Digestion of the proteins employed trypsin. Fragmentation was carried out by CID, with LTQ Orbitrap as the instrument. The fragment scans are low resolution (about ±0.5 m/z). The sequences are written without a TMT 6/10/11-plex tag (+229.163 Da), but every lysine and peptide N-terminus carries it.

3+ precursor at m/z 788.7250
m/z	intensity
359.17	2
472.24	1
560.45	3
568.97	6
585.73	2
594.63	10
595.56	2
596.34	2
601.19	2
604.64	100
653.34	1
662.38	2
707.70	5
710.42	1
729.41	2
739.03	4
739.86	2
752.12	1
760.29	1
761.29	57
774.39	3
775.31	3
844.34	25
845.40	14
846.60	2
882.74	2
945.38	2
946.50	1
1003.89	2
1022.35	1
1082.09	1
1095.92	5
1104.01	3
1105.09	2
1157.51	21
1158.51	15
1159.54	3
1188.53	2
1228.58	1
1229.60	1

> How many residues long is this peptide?
Residues: 18.

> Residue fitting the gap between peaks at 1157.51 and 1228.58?
A residue mass of 71.04, that of alanine (A), matches the observed gap of 71.07.

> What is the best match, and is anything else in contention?
ELEQDTPDAPPRPTSYYR (very strong)

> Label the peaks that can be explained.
[(568.97, "y9++"), (604.64, "y10++"), (761.29, "y13++"), (601.19, "b3"), (844.34, "b5"), (1157.51, "b8"), (1228.58, "b9"), (845.40, "b5 M+1"), (1158.51, "b8 M+1"), (1229.60, "b9 M+1")]

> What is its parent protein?
Peregrin (BRPF1, P55201), residues 183 to 200.

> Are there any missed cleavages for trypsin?
None.